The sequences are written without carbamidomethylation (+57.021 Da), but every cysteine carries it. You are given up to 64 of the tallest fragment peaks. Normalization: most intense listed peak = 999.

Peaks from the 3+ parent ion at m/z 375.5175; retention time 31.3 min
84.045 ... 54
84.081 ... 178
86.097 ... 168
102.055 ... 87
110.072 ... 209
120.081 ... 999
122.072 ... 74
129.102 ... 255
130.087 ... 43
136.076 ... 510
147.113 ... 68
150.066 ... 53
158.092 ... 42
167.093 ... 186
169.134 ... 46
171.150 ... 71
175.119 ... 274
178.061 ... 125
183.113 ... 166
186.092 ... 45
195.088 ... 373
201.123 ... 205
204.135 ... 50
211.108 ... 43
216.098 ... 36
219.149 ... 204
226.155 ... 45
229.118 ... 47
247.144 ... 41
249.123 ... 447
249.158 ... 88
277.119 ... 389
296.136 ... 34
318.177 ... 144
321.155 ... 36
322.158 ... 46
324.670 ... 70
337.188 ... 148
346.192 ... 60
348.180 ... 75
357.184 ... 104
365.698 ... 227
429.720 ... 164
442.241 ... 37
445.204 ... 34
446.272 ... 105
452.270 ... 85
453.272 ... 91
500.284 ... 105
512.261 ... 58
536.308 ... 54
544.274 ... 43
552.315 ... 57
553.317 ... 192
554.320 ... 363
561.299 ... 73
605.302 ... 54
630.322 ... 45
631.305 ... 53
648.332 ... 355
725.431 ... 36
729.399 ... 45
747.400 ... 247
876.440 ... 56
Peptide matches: {"YLNEYAHSK": 0.90}
Mods: none
Chemical formula: C51H73N13O16
Theoretical neutral mass: 1123.5298 Da
Backbone bonds with an ion: 3 of 8
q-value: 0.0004
Organism: Segatella baroniae
Order not fixed by the main ion series: Y1-E4, A6-S8
Ions assigned: immonium E-H2O 84.045; immonium K-NH3 84.081; immonium L/I 86.097; immonium E 102.055; immonium H 110.072; y1-H2O 129.102; y1-NH3 130.087; immonium Y 136.076; y1 147.113; a2 249.158; y4 442.241; y5 605.302

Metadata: Sample source (organism): Segatella baroniae B14. Sample conditions: strain: B14; material: cells; medium: M2-B. For digestion, trypsin was used. Precursors were fragmented using HCD; instrument: Q Exactive HF.